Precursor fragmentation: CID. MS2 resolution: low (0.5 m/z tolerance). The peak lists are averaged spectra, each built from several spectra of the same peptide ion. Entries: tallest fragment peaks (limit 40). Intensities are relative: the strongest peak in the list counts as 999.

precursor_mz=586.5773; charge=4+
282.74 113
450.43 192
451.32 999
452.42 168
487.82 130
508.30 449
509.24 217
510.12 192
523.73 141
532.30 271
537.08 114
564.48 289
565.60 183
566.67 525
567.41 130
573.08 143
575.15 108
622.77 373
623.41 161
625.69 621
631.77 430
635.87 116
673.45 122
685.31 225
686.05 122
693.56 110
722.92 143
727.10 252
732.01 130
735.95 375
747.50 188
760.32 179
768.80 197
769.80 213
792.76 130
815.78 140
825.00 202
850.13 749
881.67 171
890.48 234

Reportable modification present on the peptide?
Yes. To report: an iTRAQ 8-plex tag on the N-terminus, carbamidomethylation on C7 and an iTRAQ 8-plex tag on K15.

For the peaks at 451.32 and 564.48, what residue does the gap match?
The residue matching the gap of 113.16 is leucine or isoleucine (L/I), residue mass 113.08.

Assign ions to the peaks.
  451.32 y1
  564.48 y2
  282.74 y2++
  685.31 y9++
  735.95 y10++
  792.76 y11++
  850.13 y12++
  532.30 b2
  760.32 b4
  631.77 b8++
  732.01 b10++
  825.00 b12++
  890.48 b13++
  622.77 b8-H2O++
  673.45 b9-H2O++
  722.92 b10-H2O++
  881.67 y5 or b13-H2O++
  452.42 y1 isotope

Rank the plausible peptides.
- (+304.21)-NLLDLTC(+57.02)QTVADMIK(+304.21) (confident, 99%)